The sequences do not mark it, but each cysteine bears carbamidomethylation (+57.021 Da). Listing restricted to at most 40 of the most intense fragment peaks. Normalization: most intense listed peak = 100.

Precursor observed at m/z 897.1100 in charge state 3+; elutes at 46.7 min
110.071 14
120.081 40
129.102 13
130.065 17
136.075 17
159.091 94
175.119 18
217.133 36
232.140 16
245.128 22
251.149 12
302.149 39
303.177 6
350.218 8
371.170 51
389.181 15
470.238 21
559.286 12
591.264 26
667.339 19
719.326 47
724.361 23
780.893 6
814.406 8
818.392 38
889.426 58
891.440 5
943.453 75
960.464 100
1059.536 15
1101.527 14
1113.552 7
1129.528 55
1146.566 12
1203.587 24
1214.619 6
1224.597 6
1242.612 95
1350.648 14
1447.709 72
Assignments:
175.119	y1
232.140	y2
303.177	y3
591.264	y5
719.326	y6
818.392	y7
889.426	y8
960.464	y9
1059.536	y10
1146.566	y11
1203.587	y12
1350.648	y13
1447.709	y14
724.361	y14^2
780.893	y15^2
251.149	b2
350.218	b3
667.339	b6
814.406	b7
943.453	b8
1129.528	b9
1242.612	b10
1224.597	b10-18
1101.527	a9
1214.619	a10
891.440	parent-17^3
217.133	int PF-28
245.128	int PF
302.149	int PFG
389.181	int PFGS
559.286	int PFGSVA
110.071	imm. H
120.081	imm. F
159.091	imm. W
Candidate peptides:
  HLVSTEFEWLPFGSVAAVQCQAGR - firm
Mods: only the fixed ones
Molecular formula: C121H181N33O35S
Calculated monoisotopic mass: 2688.3119 Da
Precursor mass error: -1.4 ppm
Intensity explained: 89%
Backbone bonds with an ion: 19 of 23
Species: Homo sapiens
Precursor neutral mass: 2688.308 Da
Stretches of unproven order: H1-L2, S4-E6, C20-Q21

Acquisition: The sample was obtained from Homo sapiens. Conditions of this sample: material: urine; clinical group: healthy; extract: protein fraction (ultrafiltration retentate, digested); fraction: fraction 7-9; method: LC-MS/MS, Q Exactive. Fragmentation method: HCD.